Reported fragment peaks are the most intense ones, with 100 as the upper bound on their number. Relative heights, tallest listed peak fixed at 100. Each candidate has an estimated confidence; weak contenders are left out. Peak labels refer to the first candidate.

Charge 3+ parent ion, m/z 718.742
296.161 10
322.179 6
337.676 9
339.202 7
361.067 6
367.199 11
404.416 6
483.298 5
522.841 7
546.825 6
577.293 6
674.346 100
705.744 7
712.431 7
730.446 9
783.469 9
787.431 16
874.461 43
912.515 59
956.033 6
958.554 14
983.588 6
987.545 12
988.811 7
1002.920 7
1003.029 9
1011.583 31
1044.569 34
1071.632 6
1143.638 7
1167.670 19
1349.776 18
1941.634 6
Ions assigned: y(5) (577.293), y(6) (674.346), y(6)++ (337.676), y(7) (787.431), y(8) (874.461), y(9) (987.545), y(10) (1044.569), y(11) (1143.638), b(6) (712.431), b(7) (783.469), b(8) (912.515), b(9) (1011.583), b(11) (1167.670), b(10)-H2O++ (546.825), b(13)-H2O (1349.776), a(9) (983.588)
Best candidate: IRLSELAEVVGLSIPSVSER (confidence 0.99)
Modified residues: none | Molecular formula: C94H164N26O31 | Explained intensity: 75% | Backbone bonds with an ion: 10 of 19 | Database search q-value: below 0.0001 | Protein: Transcriptional regulator, AsnC family (CT1412, Q8KCK3) | Location: 22-41 | Neutral mass: 2153.204 Da

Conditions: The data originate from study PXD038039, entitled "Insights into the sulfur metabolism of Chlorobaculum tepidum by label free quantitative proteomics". In terms of species, the sample is from Chlorobaculum tepidum TLS. Recorded for this sample: material: whole cell lysate; time: 40 hours post incubation. Digest: trypsin. Tandem mass spectra were obtained by HCD.